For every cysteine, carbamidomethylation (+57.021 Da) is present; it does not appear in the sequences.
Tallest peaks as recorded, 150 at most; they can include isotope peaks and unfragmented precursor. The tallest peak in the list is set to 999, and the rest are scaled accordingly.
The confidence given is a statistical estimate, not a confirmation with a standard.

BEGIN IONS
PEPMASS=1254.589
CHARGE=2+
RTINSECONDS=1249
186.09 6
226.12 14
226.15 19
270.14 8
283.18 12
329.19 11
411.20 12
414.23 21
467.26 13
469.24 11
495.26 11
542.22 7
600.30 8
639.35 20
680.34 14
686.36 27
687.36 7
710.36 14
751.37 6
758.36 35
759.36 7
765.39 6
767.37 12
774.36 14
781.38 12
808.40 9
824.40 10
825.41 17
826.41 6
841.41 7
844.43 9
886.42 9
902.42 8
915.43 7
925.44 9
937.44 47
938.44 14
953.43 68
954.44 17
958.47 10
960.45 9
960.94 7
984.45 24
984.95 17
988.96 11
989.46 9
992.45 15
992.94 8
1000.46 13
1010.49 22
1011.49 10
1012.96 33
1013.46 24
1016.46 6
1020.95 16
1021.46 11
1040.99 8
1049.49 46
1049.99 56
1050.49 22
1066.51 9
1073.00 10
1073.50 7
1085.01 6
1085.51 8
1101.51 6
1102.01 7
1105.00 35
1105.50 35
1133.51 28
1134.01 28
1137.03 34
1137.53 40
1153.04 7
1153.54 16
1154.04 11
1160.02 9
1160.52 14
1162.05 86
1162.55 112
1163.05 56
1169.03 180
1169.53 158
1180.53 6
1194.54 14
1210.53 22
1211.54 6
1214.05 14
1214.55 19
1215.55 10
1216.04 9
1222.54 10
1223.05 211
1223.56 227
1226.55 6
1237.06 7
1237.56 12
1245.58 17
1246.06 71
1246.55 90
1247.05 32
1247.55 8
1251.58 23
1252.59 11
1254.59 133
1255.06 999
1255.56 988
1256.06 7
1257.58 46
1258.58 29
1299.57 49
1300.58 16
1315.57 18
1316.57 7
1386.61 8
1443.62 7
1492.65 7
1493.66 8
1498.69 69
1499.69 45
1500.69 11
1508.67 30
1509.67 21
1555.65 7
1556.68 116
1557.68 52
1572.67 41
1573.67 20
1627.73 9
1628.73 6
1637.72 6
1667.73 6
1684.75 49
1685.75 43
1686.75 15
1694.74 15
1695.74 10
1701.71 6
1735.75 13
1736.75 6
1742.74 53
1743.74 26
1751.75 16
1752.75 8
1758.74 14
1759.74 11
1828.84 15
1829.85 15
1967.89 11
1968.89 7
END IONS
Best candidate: no confident match
Observed mass: 2507.163 Da

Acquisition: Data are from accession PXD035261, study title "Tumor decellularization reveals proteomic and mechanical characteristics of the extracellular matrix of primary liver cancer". The origin of the sample is Homo sapiens. Proteins were subjected to digestion with trypsin. Fragmentation: HCD; instrument: Orbitrap Fusion Lumos.